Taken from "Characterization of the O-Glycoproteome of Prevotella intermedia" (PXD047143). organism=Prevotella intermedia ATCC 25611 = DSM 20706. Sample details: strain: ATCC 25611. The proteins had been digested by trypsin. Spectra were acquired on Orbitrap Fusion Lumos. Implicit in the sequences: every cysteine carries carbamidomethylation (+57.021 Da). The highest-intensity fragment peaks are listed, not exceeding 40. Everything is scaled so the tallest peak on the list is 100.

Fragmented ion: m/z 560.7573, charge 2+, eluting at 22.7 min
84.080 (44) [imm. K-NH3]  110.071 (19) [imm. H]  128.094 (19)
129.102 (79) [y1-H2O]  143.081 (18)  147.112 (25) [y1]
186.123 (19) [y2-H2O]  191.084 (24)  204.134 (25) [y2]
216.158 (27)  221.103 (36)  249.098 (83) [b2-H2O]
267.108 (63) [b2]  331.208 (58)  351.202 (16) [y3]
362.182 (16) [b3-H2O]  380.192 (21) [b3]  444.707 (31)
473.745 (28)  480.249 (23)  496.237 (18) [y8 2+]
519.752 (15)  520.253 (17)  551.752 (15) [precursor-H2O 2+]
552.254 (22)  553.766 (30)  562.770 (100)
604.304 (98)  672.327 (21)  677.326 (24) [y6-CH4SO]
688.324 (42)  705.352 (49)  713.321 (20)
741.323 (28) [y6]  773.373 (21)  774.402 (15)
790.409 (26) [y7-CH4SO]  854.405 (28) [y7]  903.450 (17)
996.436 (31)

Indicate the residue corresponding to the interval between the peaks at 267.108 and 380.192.
They sit 113.084 apart, and that matches leucine or isoleucine (L/I) (residue mass 113.084).

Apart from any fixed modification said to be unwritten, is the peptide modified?
Yes: oxidation on M6.

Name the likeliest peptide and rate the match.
{"EHLNEM[Oxidation]FGK": "99%"}

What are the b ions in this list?
b2 and b3.

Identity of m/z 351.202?
The peak at m/z 351.202 is assigned to y3, which represents the last 3 residues (FGK), charge 1+.

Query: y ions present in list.
y1, y2, y3, y6, y7 and y8.